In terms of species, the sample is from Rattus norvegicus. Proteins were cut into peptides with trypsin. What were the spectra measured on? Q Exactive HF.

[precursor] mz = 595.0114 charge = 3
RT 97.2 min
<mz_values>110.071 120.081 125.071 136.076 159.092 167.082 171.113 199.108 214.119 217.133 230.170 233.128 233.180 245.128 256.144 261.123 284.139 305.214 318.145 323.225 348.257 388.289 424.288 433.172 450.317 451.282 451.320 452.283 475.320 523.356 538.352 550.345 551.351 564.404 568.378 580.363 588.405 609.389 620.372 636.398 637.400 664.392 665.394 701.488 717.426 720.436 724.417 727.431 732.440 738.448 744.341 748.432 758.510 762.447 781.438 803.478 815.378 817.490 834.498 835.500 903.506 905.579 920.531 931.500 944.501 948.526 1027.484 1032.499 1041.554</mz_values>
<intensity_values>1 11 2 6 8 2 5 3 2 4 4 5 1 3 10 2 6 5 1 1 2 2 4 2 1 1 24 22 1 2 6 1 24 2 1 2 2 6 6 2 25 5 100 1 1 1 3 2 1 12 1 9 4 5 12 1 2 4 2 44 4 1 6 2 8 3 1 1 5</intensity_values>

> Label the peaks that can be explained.
y1 at 451.32 | y2 at 637.40 | y3 at 738.45 | y4 at 835.50 | b1 at 452.28 | b2 at 551.35 | b3 at 665.39 | b4 at 762.45 | b5 at 948.53 | y2-NH3 at 620.37 | y3-H2O at 720.44 | y4-H2O at 817.49 | b5-NH3 at 931.50 | a1 at 424.29 | a2 at 523.36 | a5 at 920.53 | internal PT-CO at 171.11 | internal PT at 199.11 | internal VN at 214.12 | internal PW-CO at 256.14 | internal PW at 284.14 | F immonium at 120.08 | W immonium at 159.09 | intact tag at 305.21

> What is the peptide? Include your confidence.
{"[TMTpro]-FVNPWPTWK[TMTpro]": "99%"}

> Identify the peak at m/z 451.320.
m/z: 451.320 | Ion: y1 | Description: the last residue (K), charge 1+

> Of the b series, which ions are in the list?
b1, b2, b3, b4 and b5.

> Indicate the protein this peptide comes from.
N-acyl-phosphatidylethanolamine-hydrolyzing phospholipase D (Napepld, Q769K2), residues 65 to 73.